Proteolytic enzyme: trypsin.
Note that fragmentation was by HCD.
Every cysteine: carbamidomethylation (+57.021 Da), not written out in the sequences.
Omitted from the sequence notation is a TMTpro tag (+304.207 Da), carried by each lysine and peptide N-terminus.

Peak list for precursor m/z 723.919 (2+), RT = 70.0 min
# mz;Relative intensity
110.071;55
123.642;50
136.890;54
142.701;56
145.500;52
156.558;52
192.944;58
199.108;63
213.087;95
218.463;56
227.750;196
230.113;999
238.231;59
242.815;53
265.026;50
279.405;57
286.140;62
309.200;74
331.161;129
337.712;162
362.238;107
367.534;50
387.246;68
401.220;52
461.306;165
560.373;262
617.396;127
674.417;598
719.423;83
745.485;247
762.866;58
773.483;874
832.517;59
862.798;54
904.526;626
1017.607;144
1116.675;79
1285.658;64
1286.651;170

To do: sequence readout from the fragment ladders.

The precursor is at m/z 723.919, its charge is 2+, and its neutral mass is 1445.823 Da.

From a start of one proton (1.007), the b ions read from the N-terminal end:
b1 362.238: +361.231 = G with the terminal +304.21
b2 461.306: +99.068 = V
b3 560.373: +99.067 = V
b4 617.396: +57.023 = G
b5 674.417: +57.021 = G
b6 773.483: +99.066 = V
b7 904.526: +131.043 = M
b8 1017.607: +113.081 = L/I
b9 1116.675: +99.068 = V
The gap from the last b ion to the whole peptide (MH+, less water) is 312.15, which corresponds to a gap (residues unknown)

Putting the steps together: GVVGGVMLV<gap 312.15>. This is not a full sequence. L is written for L/I.

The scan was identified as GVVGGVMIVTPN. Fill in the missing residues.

312.15 Da is TPN, whose residues add up to 312.143.
Its calculated mass is 1445.824 Da, and the precursor gives 1445.823.

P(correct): 99%
What each peak is: 230.11 is y2+, 773.48 is b6+, 904.53 is b7+, 674.42 is b5+, 560.37 is b3+, 745.49 is a6+, 461.31 is b2+, 1017.61 is b8+, 331.16 is y3+, 617.40 is b4+, 362.24 is b1+, 213.09 is y2-NH3+, 1116.68 is b9+, 199.11 is int TP, 401.22 is int GVMI